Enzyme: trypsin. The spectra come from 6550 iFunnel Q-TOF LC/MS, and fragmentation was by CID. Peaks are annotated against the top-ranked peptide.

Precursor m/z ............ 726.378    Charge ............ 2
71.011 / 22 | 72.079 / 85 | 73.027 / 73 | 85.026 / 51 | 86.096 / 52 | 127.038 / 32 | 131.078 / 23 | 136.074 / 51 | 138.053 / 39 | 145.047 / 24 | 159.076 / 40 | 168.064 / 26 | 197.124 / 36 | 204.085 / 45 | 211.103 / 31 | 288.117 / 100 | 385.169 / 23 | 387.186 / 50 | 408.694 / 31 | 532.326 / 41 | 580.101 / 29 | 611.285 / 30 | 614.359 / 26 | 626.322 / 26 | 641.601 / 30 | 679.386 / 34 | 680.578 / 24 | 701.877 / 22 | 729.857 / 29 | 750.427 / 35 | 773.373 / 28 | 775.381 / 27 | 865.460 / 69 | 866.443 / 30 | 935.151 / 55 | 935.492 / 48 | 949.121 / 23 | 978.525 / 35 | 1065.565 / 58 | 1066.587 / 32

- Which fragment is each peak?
  y4 532.326; y5 679.386; y6 750.427; y7 865.460; y8 978.525; y9 1065.565; b2 159.076; b3 288.117; b4 387.186; b8 773.373; immonium V 72.079; immonium L/I 86.096

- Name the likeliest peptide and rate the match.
  SAEVSIDAFPFLR (prob. 0.99)

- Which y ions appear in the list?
  y4, y5, y6, y7, y8 and y9.

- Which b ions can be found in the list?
  b2, b3, b4 and b8.